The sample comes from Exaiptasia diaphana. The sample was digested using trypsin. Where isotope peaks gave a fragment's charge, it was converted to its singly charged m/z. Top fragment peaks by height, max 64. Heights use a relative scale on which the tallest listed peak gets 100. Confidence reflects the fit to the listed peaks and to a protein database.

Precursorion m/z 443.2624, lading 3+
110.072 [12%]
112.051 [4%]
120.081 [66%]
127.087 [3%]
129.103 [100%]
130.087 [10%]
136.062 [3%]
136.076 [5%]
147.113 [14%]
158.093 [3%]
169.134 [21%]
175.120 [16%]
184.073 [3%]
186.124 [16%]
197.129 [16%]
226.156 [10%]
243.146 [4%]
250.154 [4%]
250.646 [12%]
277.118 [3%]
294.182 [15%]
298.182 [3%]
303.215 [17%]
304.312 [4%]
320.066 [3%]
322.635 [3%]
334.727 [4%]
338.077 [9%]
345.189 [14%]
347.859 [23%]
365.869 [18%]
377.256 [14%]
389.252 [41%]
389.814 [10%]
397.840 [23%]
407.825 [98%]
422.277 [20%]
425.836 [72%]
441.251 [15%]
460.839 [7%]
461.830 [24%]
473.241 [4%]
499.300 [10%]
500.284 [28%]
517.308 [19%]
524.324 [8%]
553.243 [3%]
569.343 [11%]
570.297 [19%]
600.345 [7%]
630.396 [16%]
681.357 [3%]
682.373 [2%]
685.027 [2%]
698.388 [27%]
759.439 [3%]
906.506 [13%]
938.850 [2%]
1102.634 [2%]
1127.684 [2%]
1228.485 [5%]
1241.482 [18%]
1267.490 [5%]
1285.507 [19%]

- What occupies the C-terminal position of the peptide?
  K, lysine.

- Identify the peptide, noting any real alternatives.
  KPPVFELQGGKK - firm, 99%

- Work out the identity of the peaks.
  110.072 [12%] n/a
112.051 [4%] n/a
120.081 [66%] Imm-F
127.087 [3%] n/a
129.103 [100%] y(1)-H2O
130.087 [10%] y(1)-NH3
136.062 [3%] n/a
136.076 [5%] n/a
147.113 [14%] y(1)
158.093 [3%] n/a
169.134 [21%] n/a
175.120 [16%] n/a
184.073 [3%] n/a
186.124 [16%] n/a
197.129 [16%] n/a
226.156 [10%] b(2)
243.146 [4%] GGK internal
250.154 [4%] n/a
250.646 [12%] y(5)-NH3++
277.118 [3%] n/a
294.182 [15%] PPV internal
298.182 [3%] n/a
303.215 [17%] n/a
304.312 [4%] n/a
320.066 [3%] n/a
322.635 [3%] n/a
334.727 [4%] n/a
338.077 [9%] n/a
345.189 [14%] n/a
347.859 [23%] n/a
365.869 [18%] n/a
377.256 [14%] n/a
389.252 [41%] y(4)
389.814 [10%] n/a
397.840 [23%] n/a
407.825 [98%] n/a
422.277 [20%] b(4)
425.836 [72%] n/a
441.251 [15%] PPVF internal
460.839 [7%] n/a
461.830 [24%] n/a
473.241 [4%] PVFE internal
499.300 [10%] n/a
500.284 [28%] y(5)-NH3
517.308 [19%] y(5)
524.324 [8%] n/a
553.243 [3%] n/a
569.343 [11%] b(5)
570.297 [19%] PPVFE internal
600.345 [7%] y(11)++
630.396 [16%] y(6)
681.357 [3%] b(6)-NH3
682.373 [2%] n/a
685.027 [2%] n/a
698.388 [27%] b(6)
759.439 [3%] y(7)
906.506 [13%] y(8)
938.850 [2%] n/a
1102.634 [2%] y(10)
1127.684 [2%] n/a
1228.485 [5%] n/a
1241.482 [18%] n/a
1267.490 [5%] n/a
1285.507 [19%] n/a